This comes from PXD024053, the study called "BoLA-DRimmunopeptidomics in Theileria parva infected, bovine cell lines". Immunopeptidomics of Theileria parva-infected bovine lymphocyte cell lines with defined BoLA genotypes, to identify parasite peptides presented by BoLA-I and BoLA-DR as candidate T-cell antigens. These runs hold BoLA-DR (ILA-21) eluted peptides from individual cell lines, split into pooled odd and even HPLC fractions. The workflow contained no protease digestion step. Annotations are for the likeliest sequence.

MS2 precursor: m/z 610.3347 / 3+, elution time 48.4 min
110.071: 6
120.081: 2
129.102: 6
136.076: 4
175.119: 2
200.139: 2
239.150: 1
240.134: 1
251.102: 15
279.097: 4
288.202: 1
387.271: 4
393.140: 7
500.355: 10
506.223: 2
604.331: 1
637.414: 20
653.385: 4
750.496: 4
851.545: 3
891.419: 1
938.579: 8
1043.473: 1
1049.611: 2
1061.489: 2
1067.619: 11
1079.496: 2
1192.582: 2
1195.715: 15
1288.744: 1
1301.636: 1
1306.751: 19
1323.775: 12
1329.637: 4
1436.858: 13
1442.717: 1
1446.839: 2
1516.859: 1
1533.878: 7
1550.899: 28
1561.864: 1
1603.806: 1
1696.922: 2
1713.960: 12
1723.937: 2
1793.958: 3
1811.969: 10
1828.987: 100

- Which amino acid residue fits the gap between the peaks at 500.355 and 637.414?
  It works out to 137.059, which fits histidine (H) (residue mass 137.059).

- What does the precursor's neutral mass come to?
  1827.982 Da, where the mass equals 3 times (m/z − 1.00728).

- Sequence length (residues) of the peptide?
  15 amino acid residues.

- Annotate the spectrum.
  y1 = 175.12 | y2 = 288.20 | y3 = 387.27 | y4 = 500.36 | y5 = 637.41 | y6 = 750.50 | y7 = 851.55 | y8 = 938.58 | y9 = 1067.62 | y10 = 1195.72 | y11 = 1323.78 | y12 = 1436.86 | y13 = 1550.90 | y14 = 1713.96 | b2 = 279.10 | b3 = 393.14 | b4 = 506.22 | b7 = 891.42 | b9 = 1079.50 | b10 = 1192.58 | b11 = 1329.64 | b12 = 1442.72 | y9-H2O = 1049.61 | y11-NH3 = 1306.75 | y11-H2O++ = 653.39 | y13-NH3 = 1533.88 | y14-NH3 = 1696.92 | b9-H2O = 1061.49 | a2 = 251.10 | prec-H2O+++ = 604.33 | prec = 1828.99 | imm H = 110.07 | imm Y = 136.08

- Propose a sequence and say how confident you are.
  DYNIQKESTLHLVLR
Confidence: 99%
Other candidates: -